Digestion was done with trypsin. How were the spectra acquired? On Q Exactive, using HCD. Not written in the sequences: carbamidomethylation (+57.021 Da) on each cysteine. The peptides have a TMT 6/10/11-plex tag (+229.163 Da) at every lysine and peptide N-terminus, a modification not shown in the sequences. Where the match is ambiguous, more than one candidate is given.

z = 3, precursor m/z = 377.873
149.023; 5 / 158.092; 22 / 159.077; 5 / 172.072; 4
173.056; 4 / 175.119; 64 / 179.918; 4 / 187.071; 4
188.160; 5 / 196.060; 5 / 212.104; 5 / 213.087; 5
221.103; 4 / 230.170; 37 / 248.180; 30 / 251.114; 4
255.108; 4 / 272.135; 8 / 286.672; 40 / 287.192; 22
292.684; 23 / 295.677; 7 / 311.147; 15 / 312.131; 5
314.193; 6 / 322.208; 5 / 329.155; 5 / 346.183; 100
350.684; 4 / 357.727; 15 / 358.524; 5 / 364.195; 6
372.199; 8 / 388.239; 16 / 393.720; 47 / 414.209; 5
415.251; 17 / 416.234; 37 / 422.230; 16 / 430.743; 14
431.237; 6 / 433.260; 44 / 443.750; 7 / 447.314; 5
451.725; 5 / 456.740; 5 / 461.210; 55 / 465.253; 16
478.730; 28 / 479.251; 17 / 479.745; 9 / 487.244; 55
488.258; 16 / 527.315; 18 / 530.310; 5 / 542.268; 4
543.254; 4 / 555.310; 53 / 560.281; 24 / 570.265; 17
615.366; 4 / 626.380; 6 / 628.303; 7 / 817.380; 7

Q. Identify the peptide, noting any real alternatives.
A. GERVDGNR [99%]

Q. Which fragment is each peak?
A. 175.119 = y_1 +R; 346.183 = y_3 +GN; 461.210 = y_4 +D; 560.281 = y_5 +V; 287.192 = b_1 +G; 416.234 = b_2 +E; 286.672 = b_3++ +R; 393.720 = b_5++ +VD; 422.230 = b_6++ +G; 479.251 = b_7++ +N; 158.092 = y_1-NH3; 272.135 = y_2-NH3; 329.155 = y_3-NH3; 542.268 = y_5-H2O; 543.254 = y_5-NH3; 414.209 = y_7-H2O++; 555.310 = b_3-NH3; 388.239 = a_2; 372.199 = precursor-NH3+++; 172.072 = internal-GN; 173.056 = internal-DG; 230.170 = cleaved tag

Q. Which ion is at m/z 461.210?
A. The ion y_4 gives the peak at m/z 461.210; it corresponds to the last 4 residues (DGNR), charge 1+.

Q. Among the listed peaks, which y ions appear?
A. y1, y3, y4 and y5.

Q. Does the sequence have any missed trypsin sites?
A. missed=1; after R3.